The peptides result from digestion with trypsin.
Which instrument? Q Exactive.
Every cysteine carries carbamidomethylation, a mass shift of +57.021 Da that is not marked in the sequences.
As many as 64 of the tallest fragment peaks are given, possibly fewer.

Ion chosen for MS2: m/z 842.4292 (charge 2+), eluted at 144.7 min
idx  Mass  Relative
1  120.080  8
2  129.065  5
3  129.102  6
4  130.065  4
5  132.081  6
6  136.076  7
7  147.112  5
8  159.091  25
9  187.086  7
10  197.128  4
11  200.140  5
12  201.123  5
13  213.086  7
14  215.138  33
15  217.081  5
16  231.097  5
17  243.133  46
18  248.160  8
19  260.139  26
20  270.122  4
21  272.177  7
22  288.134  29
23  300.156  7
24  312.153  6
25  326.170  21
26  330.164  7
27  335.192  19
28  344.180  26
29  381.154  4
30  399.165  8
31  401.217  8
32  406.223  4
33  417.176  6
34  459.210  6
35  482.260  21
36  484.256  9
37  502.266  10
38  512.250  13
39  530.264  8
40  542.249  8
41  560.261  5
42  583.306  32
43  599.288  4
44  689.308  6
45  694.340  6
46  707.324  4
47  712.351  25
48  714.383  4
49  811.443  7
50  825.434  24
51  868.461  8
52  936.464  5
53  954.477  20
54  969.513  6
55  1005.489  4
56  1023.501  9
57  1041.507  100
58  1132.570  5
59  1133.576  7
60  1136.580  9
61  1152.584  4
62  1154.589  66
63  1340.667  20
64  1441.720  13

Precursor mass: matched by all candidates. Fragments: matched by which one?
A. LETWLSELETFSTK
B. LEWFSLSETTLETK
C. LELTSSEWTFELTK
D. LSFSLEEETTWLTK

LETWLSELETFSTK, labeled A. b and y ions that find a matching peak: 15 for A, 4 for B, 4 for C and 3 for D.

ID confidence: 99%
Fragment assignments: 120.080 is imm(F), 129.102 is y1-H2O, 147.112 is y1, 159.091 is imm(W), 201.123 is internal-LS, 213.086 is internal-ET-H2O, 215.138 is a2, 217.081 is internal-SE, 231.097 is internal-ET, 243.133 is b2, 248.160 is y2, 260.139 is internal-TW-CO, 270.122 is internal-TW-H2O, 288.134 is internal-TW, 312.153 is internal-LSE-H2O, 326.170 is b3-H2O, 330.164 is internal-LSE, 335.192 is y3, 344.180 is b3, 399.165 is internal-ETW-H2O, 401.217 is internal-TWL, 417.176 is internal-ETW, 459.210 is internal-SELE, 482.260 is y4, 502.266 is a4, 512.250 is b4-H2O, 530.264 is b4, 583.306 is y5, 694.340 is y6-H2O, 712.351 is y6, 825.434 is y7, 936.464 is y8-H2O, 954.477 is y8, 1023.501 is y9-H2O, 1041.507 is y9, 1136.580 is y10-H2O, 1154.589 is y10, 1340.667 is y11, 1441.720 is y12